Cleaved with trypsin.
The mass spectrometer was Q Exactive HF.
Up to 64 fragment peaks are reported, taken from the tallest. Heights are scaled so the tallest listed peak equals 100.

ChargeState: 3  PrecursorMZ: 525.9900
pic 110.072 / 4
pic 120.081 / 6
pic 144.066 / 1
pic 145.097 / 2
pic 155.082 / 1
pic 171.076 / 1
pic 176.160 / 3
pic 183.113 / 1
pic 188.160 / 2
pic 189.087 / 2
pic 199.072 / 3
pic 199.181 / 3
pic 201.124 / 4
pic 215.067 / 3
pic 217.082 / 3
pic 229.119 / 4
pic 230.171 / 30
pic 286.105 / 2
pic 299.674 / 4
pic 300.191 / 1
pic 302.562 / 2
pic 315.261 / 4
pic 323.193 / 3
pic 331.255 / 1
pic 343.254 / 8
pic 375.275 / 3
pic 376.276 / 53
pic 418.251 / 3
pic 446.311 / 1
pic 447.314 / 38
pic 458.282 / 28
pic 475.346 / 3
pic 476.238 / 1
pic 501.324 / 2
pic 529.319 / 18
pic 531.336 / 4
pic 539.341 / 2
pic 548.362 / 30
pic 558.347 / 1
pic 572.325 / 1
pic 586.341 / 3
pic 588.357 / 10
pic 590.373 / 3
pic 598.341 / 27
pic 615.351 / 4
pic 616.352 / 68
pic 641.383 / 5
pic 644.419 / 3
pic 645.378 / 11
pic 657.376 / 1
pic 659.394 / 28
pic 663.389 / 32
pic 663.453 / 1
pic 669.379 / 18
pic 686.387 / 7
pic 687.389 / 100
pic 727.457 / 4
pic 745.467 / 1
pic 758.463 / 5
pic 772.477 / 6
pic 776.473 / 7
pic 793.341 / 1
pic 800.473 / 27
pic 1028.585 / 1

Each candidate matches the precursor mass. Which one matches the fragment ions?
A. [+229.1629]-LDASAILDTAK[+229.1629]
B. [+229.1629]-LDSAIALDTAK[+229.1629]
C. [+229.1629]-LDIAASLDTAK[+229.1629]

(A)
In terms of matched b and y ions, the counts are 12 for A, 10 for B and 9 for C.

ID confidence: 90%
Labelled peaks: int. DT-CO 189.087 | int. DT-H2O 199.072 | int. LD-CO 201.124 | int. DT 217.082 | int. LD 229.119 | whole tag 230.171 | a1 315.261 | y4-H2O++ 323.193 | b1 343.254 | y1 376.276 | y2 447.314 | b2 458.282 | a3 501.324 | b3 529.319 | y3-NH3 531.336 | y3 548.362 | a4 588.357 | b4-H2O 598.341 | b4 616.352 | y4-H2O 645.378 | a5 659.394 | y4 663.389 | b5-H2O 669.379 | b5 687.389 | y5-H2O 758.463 | a6 772.477 | y5 776.473 | b6 800.473 | b8 1028.585